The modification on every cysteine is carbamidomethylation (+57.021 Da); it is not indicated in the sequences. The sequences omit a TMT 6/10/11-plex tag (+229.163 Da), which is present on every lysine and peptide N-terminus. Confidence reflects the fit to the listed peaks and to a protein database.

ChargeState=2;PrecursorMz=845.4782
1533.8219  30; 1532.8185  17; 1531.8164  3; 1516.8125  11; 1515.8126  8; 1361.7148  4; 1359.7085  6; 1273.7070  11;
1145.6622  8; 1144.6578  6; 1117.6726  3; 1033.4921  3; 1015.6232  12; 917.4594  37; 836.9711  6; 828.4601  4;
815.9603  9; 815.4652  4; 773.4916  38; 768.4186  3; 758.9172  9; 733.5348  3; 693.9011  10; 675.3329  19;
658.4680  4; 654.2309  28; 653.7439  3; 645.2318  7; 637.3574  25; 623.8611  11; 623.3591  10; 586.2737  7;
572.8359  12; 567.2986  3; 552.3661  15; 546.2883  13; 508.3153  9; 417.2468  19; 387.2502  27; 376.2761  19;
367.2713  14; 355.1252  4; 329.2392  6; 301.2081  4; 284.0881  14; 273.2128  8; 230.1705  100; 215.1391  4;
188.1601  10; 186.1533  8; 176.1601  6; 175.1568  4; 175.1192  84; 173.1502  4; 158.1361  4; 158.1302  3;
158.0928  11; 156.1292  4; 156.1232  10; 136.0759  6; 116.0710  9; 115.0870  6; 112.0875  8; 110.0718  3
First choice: AKDLEEELER (99%)
Molecular formula: C67[13C]8H126N16[15N]2O25; Error: +4.0 ppm; Matched intensity: 55%; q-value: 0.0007; Taxon: Mus musculus; Measured neutral mass: 1688.942 Da; Residues whose order the peaks leave open: L4-E5
Fragment ions:
1533.8219  30 (?); 1532.8185  17 (?); 1531.8164  3 (?); 1516.8125  11 (?); 1515.8126  8 (?); 1361.7148  4 (?); 1359.7085  6 (?); 1273.7070  11 (b7);
1145.6622  8 (b6 iso1); 1144.6578  6 (b6); 1117.6726  3 (?); 1033.4921  3 (?); 1015.6232  12 (b5); 917.4594  37 (y7); 836.9711  6 (parent-NH3^2+); 828.4601  4 (?);
815.9603  9 (?); 815.4652  4 (?); 773.4916  38 (b3); 768.4186  3 (?); 758.9172  9 (?); 733.5348  3 (?); 693.9011  10 (b8^2+); 675.3329  19 (y5);
658.4680  4 (b2); 654.2309  28 (?); 653.7439  3 (?); 645.2318  7 (?); 637.3574  25 (b7^2+); 623.8611  11 (?); 623.3591  10 (?); 586.2737  7 (?);
572.8359  12 (b6^2+); 567.2986  3 (?); 552.3661  15 (?); 546.2883  13 (y4); 508.3153  9 (b5^2+); 417.2468  19 (y3); 387.2502  27 (?); 376.2761  19 (?);
367.2713  14 (?); 355.1252  4 (?); 329.2392  6 (?); 301.2081  4 (b1); 284.0881  14 (?); 273.2128  8 (a1); 230.1705  100 (cleaved tag); 215.1391  4 (?);
188.1601  10 (?); 186.1533  8 (?); 176.1601  6 (?); 175.1568  4 (?); 175.1192  84 (y1); 173.1502  4 (?); 158.1361  4 (?); 158.1302  3 (?);
158.0928  11 (y1-NH3); 156.1292  4 (?); 156.1232  10 (?); 136.0759  6 (?); 116.0710  9 (?); 115.0870  6 (?); 112.0875  8 (imm R-NH3); 110.0718  3 (?)

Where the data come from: The sample was obtained from Mus musculus. Sample details: strain: C57BL/6 background; material: tibialis anterior muscle; health: mixed: healthy and Duchenne muscular dystrophy models; multiplexed genotypes: wild type, mdx, mdx52 (3 mice each); fraction: IEF fraction 39. The digestion used trypsin. Instrument used: Q Exactive. Fragmentation used: HCD.